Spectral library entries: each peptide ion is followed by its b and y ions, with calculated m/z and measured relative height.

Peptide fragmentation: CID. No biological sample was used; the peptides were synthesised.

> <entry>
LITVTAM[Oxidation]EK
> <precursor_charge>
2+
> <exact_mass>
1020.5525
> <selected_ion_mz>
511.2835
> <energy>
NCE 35
#1 (875.454, 100) = b8
#2 (795.392, 10000) = y7
#3 (694.344, 1100) = y6
#4 (599.376, 100) = b6
#5 (595.276, 2000) = y5
#6 (528.339, 300) = b5
#7 (494.228, 900) = y4
#8 (454.742, 100) = y8++
#9 (427.292, 400) = b4
#10 (423.191, 400) = y3
#11 (398.199, 600) = y7++
#12 (328.223, 600) = b3
#13 (227.175, 2300) = b2
$$$$

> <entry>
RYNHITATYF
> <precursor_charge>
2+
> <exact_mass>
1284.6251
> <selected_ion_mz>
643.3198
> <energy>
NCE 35
#1 (1120.553, 333) = b9
#2 (957.490, 6001) = b8
#3 (856.442, 5000) = b7
#4 (852.425, 333) = y7
#5 (785.405, 3667) = b6
#6 (715.366, 667) = y6
#7 (684.358, 7998) = b5
#8 (602.282, 2000) = y5
#9 (571.274, 2333) = b4
#10 (560.780, 8667) = b9++
#11 (501.234, 1000) = y4
#12 (479.249, 10000) = b8++
#13 (434.215, 667) = b3
#14 (430.197, 1000) = y3
#15 (428.725, 2333) = b7++
#16 (393.206, 1333) = b6++
#17 (342.682, 667) = b5++
#18 (329.150, 4333) = y2
$$$$

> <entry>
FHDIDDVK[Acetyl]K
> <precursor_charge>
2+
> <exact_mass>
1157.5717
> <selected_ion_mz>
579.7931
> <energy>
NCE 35
#1 (1012.473, 1100) = b8
#2 (1011.511, 100) = y8
#3 (874.452, 10000) = y7
#4 (842.368, 600) = b7
#5 (759.425, 1899) = y6
#6 (743.299, 1200) = b6
#7 (646.341, 1100) = y5
#8 (628.273, 900) = b5
#9 (531.314, 1200) = y4
#10 (513.246, 600) = b4
#11 (506.740, 3701) = b8++
#12 (416.287, 1300) = y3
#13 (400.162, 1500) = b3
#14 (317.218, 600) = y2
#15 (285.135, 5000) = b2
#16 (257.126, 500) = b4++
$$$$

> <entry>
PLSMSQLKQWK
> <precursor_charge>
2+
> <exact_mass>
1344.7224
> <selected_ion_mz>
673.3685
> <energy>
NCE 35
#1 (1248.677, 200) = y10
#2 (1199.624, 1801) = b10
#3 (1135.593, 3601) = y9
#4 (1048.561, 1200) = y8
#5 (1013.545, 1700) = b9
#6 (917.520, 2900) = y7
#7 (885.486, 1801) = b8
#8 (830.488, 1000) = y6
#9 (757.391, 1100) = b7
#10 (702.430, 1000) = y5
#11 (644.307, 800) = b6
#12 (624.842, 2200) = y10++
#13 (600.316, 1300) = b10++
#14 (589.346, 1801) = y4
#15 (568.300, 10000) = y9++
#16 (524.784, 500) = y8++
#17 (516.249, 600) = b5
#18 (507.276, 500) = b9++
#19 (461.251, 1400) = y3
#20 (459.264, 500) = y7++
#21 (443.247, 1400) = b8++
#22 (429.217, 300) = b4
#23 (415.748, 200) = y6++
#24 (351.719, 100) = y5++
#25 (333.192, 1500) = y2
#26 (298.176, 1400) = b3
#27 (211.144, 500) = b2
$$$$

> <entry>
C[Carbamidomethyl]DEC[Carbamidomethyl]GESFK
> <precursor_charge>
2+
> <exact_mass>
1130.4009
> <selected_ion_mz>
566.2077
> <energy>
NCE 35
#1 (985.303, 1000) = b8
#2 (971.378, 1400) = y8
#3 (856.351, 10000) = y7
#4 (838.234, 2200) = b7
#5 (751.202, 1801) = b6
#6 (727.308, 8901) = y6
#7 (622.160, 300) = b5
#8 (510.256, 1100) = y4
#9 (486.192, 200) = y8++
#10 (405.107, 5298) = b3
#11 (381.213, 7100) = y3
#12 (364.158, 500) = y6++
#13 (294.181, 2100) = y2
#14 (276.065, 4500) = b2
#15 (255.632, 300) = y4++
$$$$

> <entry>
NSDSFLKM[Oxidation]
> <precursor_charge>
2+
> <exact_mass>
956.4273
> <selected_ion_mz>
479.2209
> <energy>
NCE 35
#1 (843.392, 900) = y7
#2 (792.389, 3701) = b7
#3 (756.360, 10000) = y6
#4 (664.294, 3401) = b6
#5 (641.333, 6802) = y5
#6 (554.301, 3799) = y4
#7 (551.210, 900) = b5
#8 (422.199, 2400) = y7++
#9 (407.232, 4099) = y3
#10 (404.141, 2700) = b4
#11 (396.698, 900) = b7++
#12 (378.683, 300) = y6++
#13 (317.109, 1400) = b3
#14 (294.148, 5498) = y2
#15 (277.654, 200) = y4++
#16 (202.082, 5000) = b2
#17 (166.053, 4199) = y1
$$$$

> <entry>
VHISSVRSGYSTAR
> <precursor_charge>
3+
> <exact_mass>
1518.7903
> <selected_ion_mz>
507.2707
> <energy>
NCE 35
#1 (710.868, 300) = y13++
#2 (642.339, 10000) = y12++
#3 (585.797, 4399) = y11++
#4 (543.788, 100) = b10++
#5 (542.281, 500) = y10++
#6 (498.765, 200) = y9++
#7 (434.236, 100) = y4
#8 (350.219, 1200) = b3
#9 (237.135, 2700) = b2
$$$$

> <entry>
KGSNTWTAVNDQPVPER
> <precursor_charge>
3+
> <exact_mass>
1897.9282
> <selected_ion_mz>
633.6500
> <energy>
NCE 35
#1 (1302.607, 900) = b12
#2 (1174.549, 200) = b11
#3 (1059.522, 600) = b10
#4 (954.464, 900) = y8
#5 (945.479, 2500) = b9
#6 (885.924, 200) = y16++
#7 (862.916, 700) = b16++
#8 (857.413, 100) = y15++
#9 (846.410, 1700) = b8
#10 (840.421, 700) = y7
#11 (798.394, 200) = b15++
#12 (775.373, 900) = b7
#13 (756.876, 300) = y13++
#14 (749.868, 5200) = b14++
#15 (725.394, 700) = y6
#16 (706.352, 300) = y12++
#17 (700.334, 700) = b13++
#18 (674.326, 800) = b6
#19 (651.807, 4199) = b12++
#20 (613.312, 900) = y11++
#21 (597.336, 10000) = y5
#22 (587.778, 2200) = b11++
#23 (562.788, 800) = y10++
#24 (530.265, 700) = b10++
#25 (527.270, 700) = y9++
#26 (500.283, 600) = y4
#27 (488.246, 300) = b5
#28 (477.736, 300) = y8++
#29 (473.243, 500) = b9++
#30 (423.709, 400) = b8++
#31 (420.714, 300) = y7++
#32 (401.214, 6001) = y3
#33 (388.190, 100) = b7++
#34 (363.201, 200) = y6++
#35 (304.162, 100) = y2
#36 (299.171, 1801) = y5++
$$$$